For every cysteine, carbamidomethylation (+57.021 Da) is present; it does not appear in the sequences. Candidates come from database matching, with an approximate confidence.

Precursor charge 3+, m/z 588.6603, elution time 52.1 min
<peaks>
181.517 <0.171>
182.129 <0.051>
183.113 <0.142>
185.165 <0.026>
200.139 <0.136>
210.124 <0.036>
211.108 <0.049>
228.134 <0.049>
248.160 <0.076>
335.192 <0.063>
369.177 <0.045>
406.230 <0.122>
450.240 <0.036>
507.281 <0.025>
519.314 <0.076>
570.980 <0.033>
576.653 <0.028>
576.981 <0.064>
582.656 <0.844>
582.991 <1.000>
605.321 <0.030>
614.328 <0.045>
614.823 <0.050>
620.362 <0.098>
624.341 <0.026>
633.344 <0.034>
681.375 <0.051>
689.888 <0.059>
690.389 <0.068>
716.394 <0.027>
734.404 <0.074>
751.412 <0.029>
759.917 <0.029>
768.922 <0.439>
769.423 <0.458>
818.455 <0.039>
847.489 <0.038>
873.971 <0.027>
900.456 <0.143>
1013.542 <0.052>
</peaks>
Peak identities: y2 +TK (248.160), y3 +S (335.192), y4 +A (406.230), y5 +L (519.314), y6 +T (620.362), y7 +N (734.404), y8 +L (847.489), y11(2+) +RFD (633.344), y12(2+) +L (689.888), y14(2+) +GT (768.922), y15(2+) +V (818.455), b2 +QV (228.134), y7-H2O (716.394), y11-H2O(2+) (624.341), y12-NH3(2+) (681.375), y14-H2O(2+) (759.917), b2-H2O (210.124), b2-NH3 (211.108), b4-NH3 (369.177), b8-NH3 (900.456), b8-H2O(2+) (450.240), b9-NH3 (1013.542), b11-H2O(2+) (614.328), b11-NH3(2+) (614.823), a2 (200.139), prec-H2O(3+) (582.656), prec-H2O(3+) isotope (582.991), y12(2+) isotope (690.389), y14(2+) isotope (769.423)
Ranking:
#1 QVGTLRFDLNTLASTK (99%)
Formula: C77H130N22O25
Theoretical neutral mass: 1762.9577 Da
From protein: Oxygen-evolving enhancer protein 3, chloroplastic (PSBQ, P12852)
Residues: 131-146
Species: Chlamydomonas reinhardtii
Precursor neutral mass: 1762.959 Da
Residues whose order the peaks leave open: G3-T4, R6-D8, T15-K16

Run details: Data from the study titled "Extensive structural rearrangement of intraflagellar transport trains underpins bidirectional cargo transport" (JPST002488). The origin of the sample is Chlamydomonas reinhardtii. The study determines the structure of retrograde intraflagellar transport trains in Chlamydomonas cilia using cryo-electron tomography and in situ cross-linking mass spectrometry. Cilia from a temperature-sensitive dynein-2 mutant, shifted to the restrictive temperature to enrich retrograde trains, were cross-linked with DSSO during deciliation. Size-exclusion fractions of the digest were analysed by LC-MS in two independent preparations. Experimental condition: strain: CC-4422 (dhc1b-3, mt+); genotype: dhc1b-3 temperature-sensitive dynein-2 heavy chain mutant; material: cilia; treatment: 34 °C for 10 hours, in situ DSSO cross-linking; medium: Tris-acetate-phosphate (TAP); extract: DSSO cross-linked peptides, size exclusion chromatography fraction; fraction: SEC C4. The digesting enzyme was trypsin. Spectrometer: Orbitrap Eclipse.